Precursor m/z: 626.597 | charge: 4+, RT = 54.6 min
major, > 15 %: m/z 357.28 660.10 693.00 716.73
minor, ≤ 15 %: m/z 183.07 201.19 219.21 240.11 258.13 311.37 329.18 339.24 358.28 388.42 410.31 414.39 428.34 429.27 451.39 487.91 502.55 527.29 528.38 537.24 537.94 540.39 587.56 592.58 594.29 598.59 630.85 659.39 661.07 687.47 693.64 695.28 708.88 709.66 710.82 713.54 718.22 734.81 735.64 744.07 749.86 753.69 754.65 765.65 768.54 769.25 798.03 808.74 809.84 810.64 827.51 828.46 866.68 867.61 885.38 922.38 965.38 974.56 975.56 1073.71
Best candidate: [+42.0106]-ASGVAVSDGVIK[+304.2054]VFNDM[+15.9949]K[+304.2054], 0.99
Modifications: acetylation on the N-terminus, an iTRAQ 8-plex tag on K12, oxidation on M17 and an iTRAQ 8-plex tag on K18
Molecular formula: C96[13C]14H183N27[15N]2O34S
Matched intensity: 66%
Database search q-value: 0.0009
Identified fragments:
mz,ion
716.73,y(14)+++
693.00,y(13)+++
660.10,y(12)+++
357.28,b(4)
710.82,y(14)-H2O+++ or y(14)-NH3+++
598.59,y(2)
428.34,b(5)
240.11,b(3)-H2O
487.91,y(5)++
827.51,y(4)
527.29,b(6)
974.56,y(5)
451.39,y(1)
258.13,b(3)
713.54,y(3)
339.24,b(4)-H2O
975.56,y(5) isotope
828.46,y(4) isotope
429.27,b(5) isotope
358.28,b(4) isotope
1073.71,y(6)
201.19,b(2)

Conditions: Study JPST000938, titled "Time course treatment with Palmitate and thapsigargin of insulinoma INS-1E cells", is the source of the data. The sample analysed here came from Rattus rattus. Peptides were produced with trypsin as the protease. The mass spectrometer used was LTQ Orbitrap Velos, with CID as the fragmentation method. Expect fragment mass errors of up to 0.5 m/z.